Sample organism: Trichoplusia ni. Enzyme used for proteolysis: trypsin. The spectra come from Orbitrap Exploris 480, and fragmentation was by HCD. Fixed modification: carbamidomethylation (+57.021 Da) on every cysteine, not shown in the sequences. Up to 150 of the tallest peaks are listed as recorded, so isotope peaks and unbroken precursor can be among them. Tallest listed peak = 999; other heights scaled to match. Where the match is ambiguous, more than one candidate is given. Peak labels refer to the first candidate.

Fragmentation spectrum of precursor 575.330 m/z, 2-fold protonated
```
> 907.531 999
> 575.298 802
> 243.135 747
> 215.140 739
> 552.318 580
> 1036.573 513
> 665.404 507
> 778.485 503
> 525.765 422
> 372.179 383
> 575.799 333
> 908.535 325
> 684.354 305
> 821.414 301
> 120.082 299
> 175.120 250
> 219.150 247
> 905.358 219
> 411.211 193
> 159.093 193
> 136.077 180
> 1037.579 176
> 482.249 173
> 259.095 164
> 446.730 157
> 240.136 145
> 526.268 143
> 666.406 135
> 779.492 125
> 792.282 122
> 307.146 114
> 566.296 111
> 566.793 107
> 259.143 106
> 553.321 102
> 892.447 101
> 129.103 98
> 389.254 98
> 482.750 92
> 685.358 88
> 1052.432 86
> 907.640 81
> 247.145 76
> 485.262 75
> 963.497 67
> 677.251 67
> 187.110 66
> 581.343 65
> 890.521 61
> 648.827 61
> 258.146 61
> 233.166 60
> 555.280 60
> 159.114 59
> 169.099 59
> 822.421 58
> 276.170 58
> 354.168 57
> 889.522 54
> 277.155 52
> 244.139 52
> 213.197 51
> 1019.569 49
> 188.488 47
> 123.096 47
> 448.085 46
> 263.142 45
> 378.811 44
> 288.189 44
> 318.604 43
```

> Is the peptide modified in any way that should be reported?
No, none.

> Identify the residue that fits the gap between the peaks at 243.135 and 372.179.
Gap 129.044: glutamate (E), residue mass 129.043.

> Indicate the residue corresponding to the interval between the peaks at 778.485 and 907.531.
The two peaks differ by 129.046; this matches glutamate (E), residue mass 129.043.

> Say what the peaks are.
175.120 y1 +R
276.170 y2 +T
389.254 y3 +L
552.318 y4 +Y
665.404 y5 +I
778.485 y6 +L
907.531 y7 +E
1036.573 y8 +E
243.135 b2 +IE
372.179 b3 +E
485.262 b4 +L
259.143 y2-NH3
889.522 y7-H2O
354.168 b3-H2O
215.140 a2
259.095 internal-EE
277.155 internal-IY
136.077 immonium Y
244.139 b2 isotope
553.321 y4 isotope
666.406 y5 isotope
779.492 y6 isotope
890.521 y7-H2O isotope
908.535 y7 isotope
1037.579 y8 isotope

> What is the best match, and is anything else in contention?
1. IEELIYLTR	99%

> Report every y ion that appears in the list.
y1, y2, y3, y4, y5, y6, y7 and y8.

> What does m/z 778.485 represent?
Peak m/z 778.485 -> y6: the last 6 residues (LIYLTR), charge 1+.

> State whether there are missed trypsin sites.
It has none.

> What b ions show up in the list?
b2, b3 and b4.